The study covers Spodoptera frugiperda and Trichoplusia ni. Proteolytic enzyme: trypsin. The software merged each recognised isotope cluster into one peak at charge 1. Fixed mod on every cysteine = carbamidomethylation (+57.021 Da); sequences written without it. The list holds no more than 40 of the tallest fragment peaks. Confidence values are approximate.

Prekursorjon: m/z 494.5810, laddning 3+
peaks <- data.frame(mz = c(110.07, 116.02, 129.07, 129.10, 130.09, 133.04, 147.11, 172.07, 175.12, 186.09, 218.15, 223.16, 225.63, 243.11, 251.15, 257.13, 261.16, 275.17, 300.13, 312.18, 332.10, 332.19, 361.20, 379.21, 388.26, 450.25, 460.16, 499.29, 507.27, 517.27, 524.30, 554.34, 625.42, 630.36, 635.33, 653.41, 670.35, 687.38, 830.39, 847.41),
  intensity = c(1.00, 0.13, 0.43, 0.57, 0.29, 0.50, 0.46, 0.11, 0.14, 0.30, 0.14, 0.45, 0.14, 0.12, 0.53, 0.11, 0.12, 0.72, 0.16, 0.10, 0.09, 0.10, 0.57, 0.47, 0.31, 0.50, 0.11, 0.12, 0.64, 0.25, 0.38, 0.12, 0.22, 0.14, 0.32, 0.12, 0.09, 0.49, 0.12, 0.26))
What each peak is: 147.11 = y1, 218.15 = y2, 275.17 = y3, 388.26 = y4, 630.36 = y6, 687.38 = y7, 847.41 = y8, 251.15 = b2, 379.21 = b3, 450.25 = b4, 225.63 = b4 2+, 507.27 = b5, 635.33 = b6, 129.10 = y1-H2O, 130.09 = y1-NH3, 499.29 = y5-NH3, 670.35 = y7-NH3, 830.39 = y8-NH3, 361.20 = b3-H2O, 223.16 = a2, 129.07 = internal AG, 172.07 = internal GN, 186.09 = internal GQ, 243.11 = internal NQ, 257.13 = internal QAG, 300.13 = internal GNQ, 332.10 = internal CGN, 460.16 = internal QCGN, 110.07 = Imm-H, 133.04 = Imm-C(cam)
Proposed sequence: HLQAGQCGNQIGAK
Estimated confidence: toss-up
Competing matches: HIQAGQCGNQIGAK, toss-up
The sequence fits with Ile and with Leu.